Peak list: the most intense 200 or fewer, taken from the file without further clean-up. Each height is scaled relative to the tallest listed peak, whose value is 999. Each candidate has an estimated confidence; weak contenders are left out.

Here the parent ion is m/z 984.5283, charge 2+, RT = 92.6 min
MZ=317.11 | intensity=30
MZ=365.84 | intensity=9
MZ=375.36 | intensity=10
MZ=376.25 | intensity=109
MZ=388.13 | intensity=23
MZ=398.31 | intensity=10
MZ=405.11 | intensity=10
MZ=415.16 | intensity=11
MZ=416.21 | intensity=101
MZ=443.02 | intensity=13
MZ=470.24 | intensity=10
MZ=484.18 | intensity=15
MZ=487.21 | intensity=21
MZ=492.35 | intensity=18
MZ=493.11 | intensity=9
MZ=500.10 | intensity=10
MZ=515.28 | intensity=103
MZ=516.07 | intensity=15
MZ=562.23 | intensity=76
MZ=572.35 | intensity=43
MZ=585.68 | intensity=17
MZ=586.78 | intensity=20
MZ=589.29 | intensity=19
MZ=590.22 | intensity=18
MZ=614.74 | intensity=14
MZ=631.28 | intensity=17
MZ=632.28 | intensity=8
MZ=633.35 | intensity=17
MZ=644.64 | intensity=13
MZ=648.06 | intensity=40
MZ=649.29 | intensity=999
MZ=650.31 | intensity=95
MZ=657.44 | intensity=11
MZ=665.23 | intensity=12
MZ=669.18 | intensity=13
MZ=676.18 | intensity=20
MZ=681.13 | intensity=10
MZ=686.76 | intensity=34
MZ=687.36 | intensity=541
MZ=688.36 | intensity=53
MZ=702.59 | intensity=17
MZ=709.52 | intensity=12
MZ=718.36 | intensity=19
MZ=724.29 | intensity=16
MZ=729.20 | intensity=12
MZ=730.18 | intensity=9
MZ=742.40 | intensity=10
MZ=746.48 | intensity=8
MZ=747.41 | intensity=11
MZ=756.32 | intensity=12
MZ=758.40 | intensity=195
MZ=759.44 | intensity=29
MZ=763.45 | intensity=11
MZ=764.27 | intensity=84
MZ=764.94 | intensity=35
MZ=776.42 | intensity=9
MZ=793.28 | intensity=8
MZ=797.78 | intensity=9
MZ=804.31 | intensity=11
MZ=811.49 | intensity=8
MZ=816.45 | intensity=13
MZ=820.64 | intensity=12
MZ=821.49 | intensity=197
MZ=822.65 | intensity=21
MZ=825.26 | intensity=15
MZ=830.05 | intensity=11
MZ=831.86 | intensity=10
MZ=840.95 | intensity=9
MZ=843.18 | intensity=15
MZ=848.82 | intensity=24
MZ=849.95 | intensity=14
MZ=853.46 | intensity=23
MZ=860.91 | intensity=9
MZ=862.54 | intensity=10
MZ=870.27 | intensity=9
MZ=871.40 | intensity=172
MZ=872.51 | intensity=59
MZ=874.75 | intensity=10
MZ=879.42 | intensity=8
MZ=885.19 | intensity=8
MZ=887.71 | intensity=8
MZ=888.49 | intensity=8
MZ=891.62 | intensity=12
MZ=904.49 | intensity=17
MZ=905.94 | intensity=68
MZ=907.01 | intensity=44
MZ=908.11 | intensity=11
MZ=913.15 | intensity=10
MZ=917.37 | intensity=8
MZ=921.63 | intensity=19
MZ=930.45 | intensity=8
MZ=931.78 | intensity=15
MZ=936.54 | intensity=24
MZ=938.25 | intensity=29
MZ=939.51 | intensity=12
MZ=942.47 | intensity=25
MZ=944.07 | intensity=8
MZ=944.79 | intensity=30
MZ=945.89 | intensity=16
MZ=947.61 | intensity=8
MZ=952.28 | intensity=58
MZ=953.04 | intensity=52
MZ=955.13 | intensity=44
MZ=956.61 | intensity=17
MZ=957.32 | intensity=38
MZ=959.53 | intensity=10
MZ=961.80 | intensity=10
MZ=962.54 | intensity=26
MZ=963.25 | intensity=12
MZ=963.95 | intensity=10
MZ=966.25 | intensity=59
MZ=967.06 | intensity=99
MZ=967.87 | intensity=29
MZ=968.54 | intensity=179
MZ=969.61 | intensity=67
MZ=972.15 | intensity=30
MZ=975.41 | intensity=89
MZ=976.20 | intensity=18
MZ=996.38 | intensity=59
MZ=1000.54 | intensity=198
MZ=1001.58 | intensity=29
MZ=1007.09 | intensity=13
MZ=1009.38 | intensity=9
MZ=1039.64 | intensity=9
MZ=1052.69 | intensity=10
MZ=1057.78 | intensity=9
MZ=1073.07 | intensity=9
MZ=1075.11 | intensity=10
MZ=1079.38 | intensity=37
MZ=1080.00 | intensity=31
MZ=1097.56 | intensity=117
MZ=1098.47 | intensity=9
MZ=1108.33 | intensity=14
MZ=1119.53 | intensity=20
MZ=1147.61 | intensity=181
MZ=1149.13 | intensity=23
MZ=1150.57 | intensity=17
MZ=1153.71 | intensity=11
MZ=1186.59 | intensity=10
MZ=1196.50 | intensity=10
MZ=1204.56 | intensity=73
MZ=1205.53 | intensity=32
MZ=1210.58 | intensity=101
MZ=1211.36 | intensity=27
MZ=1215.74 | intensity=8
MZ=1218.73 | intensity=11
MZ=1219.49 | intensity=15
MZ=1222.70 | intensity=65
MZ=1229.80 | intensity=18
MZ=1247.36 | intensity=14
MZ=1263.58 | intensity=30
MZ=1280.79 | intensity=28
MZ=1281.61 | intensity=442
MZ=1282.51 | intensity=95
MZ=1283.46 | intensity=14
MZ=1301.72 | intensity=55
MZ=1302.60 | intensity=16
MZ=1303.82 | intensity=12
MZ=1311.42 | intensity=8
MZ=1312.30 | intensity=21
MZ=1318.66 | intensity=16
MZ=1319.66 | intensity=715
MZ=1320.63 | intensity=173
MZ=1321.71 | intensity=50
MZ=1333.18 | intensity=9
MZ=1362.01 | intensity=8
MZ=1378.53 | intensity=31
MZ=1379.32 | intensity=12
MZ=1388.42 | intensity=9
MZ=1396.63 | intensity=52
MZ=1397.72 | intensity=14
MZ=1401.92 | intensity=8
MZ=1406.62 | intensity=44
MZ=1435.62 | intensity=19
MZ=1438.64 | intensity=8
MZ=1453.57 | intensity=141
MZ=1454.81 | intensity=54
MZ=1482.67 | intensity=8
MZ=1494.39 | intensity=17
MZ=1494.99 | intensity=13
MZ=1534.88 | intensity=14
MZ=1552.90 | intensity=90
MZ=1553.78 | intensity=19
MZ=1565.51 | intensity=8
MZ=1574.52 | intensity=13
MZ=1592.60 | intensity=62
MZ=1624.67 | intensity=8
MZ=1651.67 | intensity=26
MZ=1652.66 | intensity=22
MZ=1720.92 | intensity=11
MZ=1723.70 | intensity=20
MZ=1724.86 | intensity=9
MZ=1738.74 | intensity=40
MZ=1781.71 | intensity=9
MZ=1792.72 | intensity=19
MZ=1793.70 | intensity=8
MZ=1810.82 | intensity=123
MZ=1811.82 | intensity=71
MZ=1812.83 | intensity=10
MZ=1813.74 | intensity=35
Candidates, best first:
- [+229.1629]-SVVGDALEFGN[+0.9840]SWK[+229.1629] (99%)
Calculated monoisotopic mass: 1967.0406 Da; Precursor error: +0.7 ppm; Share of listed intensity explained: 66%; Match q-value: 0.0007; From protein: Mucin-5B (MUC5B, Q9HC84); Position in protein: 1043-1056; Taxon: Homo sapiens
Annotated peaks:
y3 649.29
b11 1319.66
b5 687.36
y9 1281.61
b8 1000.54
y5 821.49
b6 758.40
b9 1147.61
y6 968.54
b11 iso1 1320.63
b7 871.40
y11 1453.57
y7 1097.56
y1 376.25
b3 515.28
b2 416.21
y8 1210.58
y3 iso1 650.31
y9 iso1 1282.51
y12 1552.90
parent-H2O 2+ 975.41
y4 764.27
y2 562.23
b10 1204.56
y6 iso1 969.61
b7 iso1 872.51
b11-H2O 1301.72
b5 iso1 688.36
y10 1396.63
b12 1406.62
b4 572.35
b10 iso1 1205.53
y9-H2O 1263.58
b1 317.11
b6 iso1 759.44
b8 iso1 1001.58
b7-H2O 853.46
y5 iso1 822.65
y12 iso1 1553.78
y10 iso1 1397.72
y7 iso1 1098.47

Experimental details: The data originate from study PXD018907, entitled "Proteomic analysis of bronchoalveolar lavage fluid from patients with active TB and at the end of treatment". Sample from Homo sapiens. Sample details: material: bronchoalveolar lavage fluid supernatant; mixed groups: active TB pretreatment and end of treatment in one TMT set; extract: albumin and IgG depleted, C18 StageTip fractionated peptides; fraction: fraction 4. The digest was prepared with trypsin. Instrument: Orbitrap Fusion Lumos (fragmentation by CID). Fragments were measured at unit resolution, so match them within 0.5 m/z.